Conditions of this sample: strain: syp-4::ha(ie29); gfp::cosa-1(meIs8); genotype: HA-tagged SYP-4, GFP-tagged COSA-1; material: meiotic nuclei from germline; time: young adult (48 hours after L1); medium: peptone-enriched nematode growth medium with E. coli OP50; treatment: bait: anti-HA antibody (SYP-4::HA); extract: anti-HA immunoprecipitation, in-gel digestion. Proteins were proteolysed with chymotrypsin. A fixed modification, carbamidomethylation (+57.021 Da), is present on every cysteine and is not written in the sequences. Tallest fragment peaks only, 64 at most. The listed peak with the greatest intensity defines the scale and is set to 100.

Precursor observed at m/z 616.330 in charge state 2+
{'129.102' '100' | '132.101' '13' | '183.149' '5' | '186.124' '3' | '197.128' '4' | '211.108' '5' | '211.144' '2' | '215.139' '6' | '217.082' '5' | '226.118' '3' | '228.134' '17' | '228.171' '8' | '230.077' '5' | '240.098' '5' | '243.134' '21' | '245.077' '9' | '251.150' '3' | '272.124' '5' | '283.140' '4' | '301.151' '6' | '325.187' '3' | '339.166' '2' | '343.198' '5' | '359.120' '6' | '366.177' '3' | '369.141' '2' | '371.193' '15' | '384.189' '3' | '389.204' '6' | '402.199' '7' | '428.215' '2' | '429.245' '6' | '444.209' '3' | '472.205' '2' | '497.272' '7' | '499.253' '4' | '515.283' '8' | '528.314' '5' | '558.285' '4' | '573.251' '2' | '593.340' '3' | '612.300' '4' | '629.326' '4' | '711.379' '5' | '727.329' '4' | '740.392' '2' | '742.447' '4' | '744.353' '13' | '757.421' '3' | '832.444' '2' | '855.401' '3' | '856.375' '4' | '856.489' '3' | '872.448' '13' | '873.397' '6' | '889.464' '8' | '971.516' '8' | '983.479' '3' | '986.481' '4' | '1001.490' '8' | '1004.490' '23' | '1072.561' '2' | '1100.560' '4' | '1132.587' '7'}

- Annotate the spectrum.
  132.101 [y1]; 832.444 [y7]; 889.464 [y8]; 1004.490 [y9]; 1132.587 [y10]; 228.171 [b2]; 343.198 [b3]; 528.314 [b5]; 742.447 [b7]; 856.489 [b8]; 971.516 [b9]; 1100.560 [b10]; 243.134 [y2-H2O]; 472.205 [y4-H2O]; 986.481 [y9-H2O]; 558.285 [y10-NH3++]; 211.144 [b2-NH3]; 325.187 [b3-H2O]; 1072.561 [a10]; 301.151 [int(KDG)]; 359.120 [int(NDE)]; 402.199 [int(DGKT)]; 429.245 [int(KDGK)]; 444.209 [int(TLND)]

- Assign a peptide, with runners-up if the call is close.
  VKDGKTLNDEL [0.99]

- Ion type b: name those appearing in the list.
  b2, b3, b5, b7, b8, b9 and b10.